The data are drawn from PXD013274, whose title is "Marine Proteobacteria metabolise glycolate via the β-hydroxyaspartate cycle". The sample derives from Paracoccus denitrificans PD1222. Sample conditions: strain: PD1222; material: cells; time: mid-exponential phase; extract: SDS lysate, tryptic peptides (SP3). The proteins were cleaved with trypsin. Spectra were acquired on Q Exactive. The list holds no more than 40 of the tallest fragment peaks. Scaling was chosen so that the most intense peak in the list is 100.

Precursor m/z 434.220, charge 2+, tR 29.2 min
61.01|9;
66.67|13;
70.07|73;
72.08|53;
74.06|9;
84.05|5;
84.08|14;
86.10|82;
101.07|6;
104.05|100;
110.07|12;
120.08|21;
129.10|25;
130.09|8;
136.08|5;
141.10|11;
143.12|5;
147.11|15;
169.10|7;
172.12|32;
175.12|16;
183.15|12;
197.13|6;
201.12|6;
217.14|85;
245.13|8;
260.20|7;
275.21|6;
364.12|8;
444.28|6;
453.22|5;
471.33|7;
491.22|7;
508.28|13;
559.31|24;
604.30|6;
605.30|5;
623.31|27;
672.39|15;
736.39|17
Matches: {"MLDTM(+15.99)IK": "80%", "MIDTM(+15.99)IK": "20%"}
Leucine and isoleucine cannot be told apart here.
Precursor neutral mass: 866.425 Da
Peak assignments for the first candidate: {"74.06": "Imm-T", "84.08": "Imm-K-NH3", "86.10": "Imm-L/I", "104.05": "Imm-M", "129.10": "y1-H2O", "130.09": "y1-NH3", "147.11": "y1", "217.14": "a2", "245.13": "b2", "260.20": "y2", "364.12": "int DTM(+15.99)", "444.28": "y4-CH4SO", "508.28": "y4", "559.31": "y5-CH4SO", "605.30": "y5-H2O", "623.31": "y5", "672.39": "y6-CH4SO", "736.39": "y6"}